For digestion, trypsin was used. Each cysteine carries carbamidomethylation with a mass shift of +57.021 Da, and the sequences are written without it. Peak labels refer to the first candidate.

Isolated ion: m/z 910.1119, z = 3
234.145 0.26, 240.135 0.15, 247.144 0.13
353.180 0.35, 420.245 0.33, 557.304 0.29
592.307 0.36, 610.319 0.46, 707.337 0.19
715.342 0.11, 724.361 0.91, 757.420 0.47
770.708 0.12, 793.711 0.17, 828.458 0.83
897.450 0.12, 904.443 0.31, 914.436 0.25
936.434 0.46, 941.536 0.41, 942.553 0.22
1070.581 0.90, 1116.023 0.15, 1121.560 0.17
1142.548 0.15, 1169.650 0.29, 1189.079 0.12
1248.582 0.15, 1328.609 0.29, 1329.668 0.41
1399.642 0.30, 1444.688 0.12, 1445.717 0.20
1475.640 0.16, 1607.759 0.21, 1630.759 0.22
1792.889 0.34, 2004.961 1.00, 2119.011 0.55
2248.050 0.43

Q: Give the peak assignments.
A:
ion	m/z
y2+	234.145
b3+	353.180
y4+	420.245
y5+	557.304
b5-H2O+	592.307
b5+	610.319
b6-NH3+	707.337
b6+	724.361
y7+	757.420
y8+	828.458
precursor-NH3+++	904.443
b8+	936.434
y9+	941.536
y10+	1070.581
y20-NH3++	1116.023
b10+	1121.560
y11+	1169.650
y12+	1329.668
b12+	1399.642
y13+	1444.688
y14+	1607.759
y16+	1792.889
y18+	2004.961
y19+	2119.011
y20+	2248.050

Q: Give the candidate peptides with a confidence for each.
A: [-17.0265]-QLQKENPDGKYDCVELASLHSVSK [very strong, 99%]

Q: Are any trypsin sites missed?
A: Total missed: 2 (after K4 and K10).

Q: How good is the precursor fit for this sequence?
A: Taking 910.1131 as the calculated m/z, the error equals -1.3 ppm.

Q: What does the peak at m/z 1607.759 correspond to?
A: It is y14+ at m/z 1607.759: the last 14 residues (YDCVELASLHSVSK), charge 1+.

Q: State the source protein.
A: Glutamate pyruvate transaminase (SMACR_06144, A0A8S8ZJI5), residues 284 to 307.